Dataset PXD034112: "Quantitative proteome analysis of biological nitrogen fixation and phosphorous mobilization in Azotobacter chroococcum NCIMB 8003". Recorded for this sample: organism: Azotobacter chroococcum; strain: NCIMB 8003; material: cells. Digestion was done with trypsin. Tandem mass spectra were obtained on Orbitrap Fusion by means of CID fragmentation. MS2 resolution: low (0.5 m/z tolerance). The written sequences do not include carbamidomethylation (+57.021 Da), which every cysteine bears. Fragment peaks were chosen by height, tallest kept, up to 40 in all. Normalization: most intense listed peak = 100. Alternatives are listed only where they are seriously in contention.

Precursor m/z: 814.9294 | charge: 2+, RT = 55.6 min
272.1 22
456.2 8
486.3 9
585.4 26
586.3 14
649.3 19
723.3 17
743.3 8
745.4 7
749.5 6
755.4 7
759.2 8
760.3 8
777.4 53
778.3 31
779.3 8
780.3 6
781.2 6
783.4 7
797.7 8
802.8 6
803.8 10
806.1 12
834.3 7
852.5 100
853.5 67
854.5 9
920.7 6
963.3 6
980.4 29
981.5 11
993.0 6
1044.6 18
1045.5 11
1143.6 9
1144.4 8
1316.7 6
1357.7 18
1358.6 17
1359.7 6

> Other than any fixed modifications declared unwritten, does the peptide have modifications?
None to report.

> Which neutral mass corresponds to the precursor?
M = (m/z − 1.00728) × 2 = 1627.844 Da.

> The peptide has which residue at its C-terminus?
R (arginine).

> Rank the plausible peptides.
AIEGDYQPGIEAIPR
Estimated confidence: confident
Close rivals: none found

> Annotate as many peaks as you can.
272.1: y2, 456.2: y4, 585.4: y5, 755.4: y7, 852.5: y8, 980.4: y9, 1143.6: y10, 723.3: y13++, 486.3: b5, 649.3: b6, 777.4: b7, 1044.6: b10, 1357.7: b13, 759.2: b7-H2O, 760.3: b7-NH3, 749.5: a7, 806.1: precursor-H2O++, 778.3: b7 13C, 853.5: y8 13C, 981.5: y9 13C, 1045.5: b10 13C, 1144.4: y10 13C, 1358.6: b13 13C

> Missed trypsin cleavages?
It has none.

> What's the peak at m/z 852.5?
The peak at m/z 852.5 belongs to y8, i.e. the last 8 residues (PGIEAIPR), charge 1+.

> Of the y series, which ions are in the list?
y2, y4, y5, y7, y8, y9, y10 and y13.